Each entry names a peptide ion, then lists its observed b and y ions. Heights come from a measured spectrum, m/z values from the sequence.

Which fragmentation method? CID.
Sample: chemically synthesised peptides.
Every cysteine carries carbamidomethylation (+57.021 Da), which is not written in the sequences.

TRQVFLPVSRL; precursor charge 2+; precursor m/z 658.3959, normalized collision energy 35
* 258.156,18 (b2)
* 288.203,9 (y2)
* 375.235,9 (y3)
* 386.215,5 (b3)
* 421.748,9 (b7^2)
* 485.283,9 (b4)
* 514.798,5 (b9^2)
* 571.356,95 (y5)
* 592.849,95 (b10^2)
* 607.872,18 (y10^2)
* 632.352,45 (b5)
* 684.440,36 (y6)
* 745.436,91 (b6)
* 831.509,64 (y7)
* 842.488,5 (b7)
* 930.577,41 (y8)
* 941.557,45 (b8)
* 1028.589,14 (b9)
* 1058.636,100 (y9)

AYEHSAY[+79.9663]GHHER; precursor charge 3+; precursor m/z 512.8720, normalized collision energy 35
* 175.119,16 (y1)
* 221.114,4 (y3^2)
* 235.108,21 (b2)
* 289.643,20 (y4^2)
* 304.162,8 (y2)
* 318.154,12 (y5^2)
* 364.150,9 (b3)
* 439.669,35 (y6^2)
* 441.220,65 (y3)
* 451.658,5 (b7^2)
* 475.187,36 (y7^2)
* 480.168,57 (b8^2)
* 501.209,70 (b4)
* 518.703,16 (y8^2)
* 548.698,27 (b9^2)
* 578.279,70 (y4)
* 587.233,100 (y9^2)
* 588.241,33 (b5)
* 617.227,13 (b10^2)
* 635.301,12 (y5)
* 651.754,54 (y10^2)
* 659.278,2 (b6)
* 681.749,47 (b11^2)
* 733.286,13 (y11^2)
* 878.331,12 (y6)
* 902.308,5 (b7)
* 949.368,7 (y7)
* 959.329,2 (b8)
* 1036.400,5 (y8)
* 1096.388,6 (b9)

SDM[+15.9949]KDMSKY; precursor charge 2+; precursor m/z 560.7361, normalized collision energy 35
* 182.081,6 (y1)
* 203.066,3 (b2)
* 310.176,5 (y2)
* 350.102,6 (b3)
* 397.208,6 (y3)
* 406.152,1 (b7^2)
* 459.707,67 (y7^2)
* 470.199,42 (b8^2)
* 478.197,3 (b4)
* 517.220,5 (y8^2)
* 528.249,100 (y4)
* 593.224,11 (b5)
* 643.276,8 (y5)
* 724.264,8 (b6)
* 771.371,5 (y6)
* 811.296,21 (b7)
* 918.406,2 (y7)
* 939.391,6 (b8)

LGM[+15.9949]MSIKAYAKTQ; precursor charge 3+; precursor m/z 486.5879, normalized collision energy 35
* 147.076,4 (y1)
* 171.113,3 (b2)
* 248.124,2 (y2)
* 318.148,5 (b3)
* 341.182,3 (y6^2)
* 376.219,2 (y3)
* 389.204,2 (b7^2)
* 405.229,7 (y7^2)
* 424.722,4 (b8^2)
* 447.256,9 (y4)
* 449.189,3 (b4)
* 461.771,6 (y8^2)
* 505.287,12 (y9^2)
* 506.254,2 (b9^2)
* 536.221,1 (b5)
* 541.772,1 (b10^2)
* 570.808,27 (y10^2)
* 605.820,4 (b11^2)
* 610.320,7 (y5)
* 644.325,48 (y11^2)
* 649.305,4 (b6)
* 656.344,15 (b12^2)
* 672.836,100 (y12^2)
* 681.357,10 (y6)
* 777.400,1 (b7)
* 848.437,1 (b8)
* 1082.537,1 (b10)

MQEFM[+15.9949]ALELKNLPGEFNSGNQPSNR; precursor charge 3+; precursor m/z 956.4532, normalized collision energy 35
* 376.194,3 (y3)
* 389.149,4 (b3)
* 473.247,44 (y4)
* 487.226,2 (y9^2)
* 536.217,2 (b4)
* 560.760,3 (y10^2)
* 601.305,6 (y5)
* 619.301,3 (b10^2)
* 625.281,2 (y11^2)
* 653.792,2 (y12^2)
* 676.323,8 (b11^2)
* 683.253,3 (b5)
* 702.319,100 (y13^2)
* 715.348,7 (y6)
* 732.865,21 (b12^2)
* 754.290,2 (b6)
* 758.861,5 (y14^2)
* 772.370,13 (y7)
* 781.391,6 (b13^2)
* 809.902,2 (b14^2)
* 815.882,3 (y15^2)
* 859.402,23 (y8)
* 867.374,13 (b7)
* 874.423,12 (b15^2)
* 879.930,26 (y16^2)
* 936.472,21 (y17^2)
* 947.958,18 (b16^2)
* 973.445,17 (y9)
* 996.417,14 (b8)
* 1000.993,18 (y18^2)
* 1004.979,5 (b17^2)
* 1048.495,10 (b18^2)
* 1057.535,14 (y19^2)
* 1077.006,4 (b19^2)
* 1093.053,8 (y20^2)
* 1109.501,10 (b9)
* 1120.513,16 (y10)
* 1134.027,7 (b20^2)
* 1166.571,18 (y21^2)
* 1198.057,49 (b21^2)
* 1237.596,4 (b10)
* 1240.105,26 (y22^2)
* 1246.583,3 (b22^2)
* 1290.099,4 (b23^2)
* 1304.627,44 (y23^2)
* 1306.577,11 (y12)
* 1347.120,6 (b24^2)
* 1351.638,4 (b11)
* 1368.656,5 (y24^2)
* 1403.630,41 (y13)
* 1464.723,34 (b12)
* 1747.839,1 (b15)

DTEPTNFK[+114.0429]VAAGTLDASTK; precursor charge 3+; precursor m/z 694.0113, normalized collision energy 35
* 217.082,4 (b2)
* 248.160,2 (y2)
* 261.132,3 (y5^2)
* 335.193,4 (y3)
* 346.124,12 (b3)
* 368.198,1 (y7^2)
* 396.709,2 (y8^2)
* 406.230,8 (y4)
* 432.227,4 (y9^2)
* 443.177,4 (b4)
* 467.746,7 (y10^2)
* 517.280,5 (y11^2)
* 521.257,25 (y5)
* 524.241,11 (b8^2)
* 544.225,6 (b5)
* 573.775,19 (b9^2)
* 609.293,33 (b10^2)
* 634.341,20 (y6)
* 638.349,7 (y12^2)
* 644.812,100 (b11^2)
* 658.268,14 (b6)
* 673.323,21 (b12^2)
* 711.883,4 (y13^2)
* 723.847,13 (b13^2)
* 735.388,23 (y7)
* 768.904,24 (y14^2)
* 780.389,14 (b14^2)
* 792.410,81 (y8)
* 805.336,18 (b7)
* 819.428,9 (y15^2)
* 837.902,7 (b15^2)
* 863.447,33 (y9)
* 867.955,77 (y16^2)
* 873.421,10 (b16^2)
* 916.937,19 (b17^2)
* 932.476,25 (y17^2)
* 934.484,17 (y10)
* 967.461,4 (b18^2)
* 1033.552,5 (y11)
* 1047.474,8 (b8)
* 1146.543,6 (b9)
* 1217.580,3 (b10)
* 1288.617,2 (b11)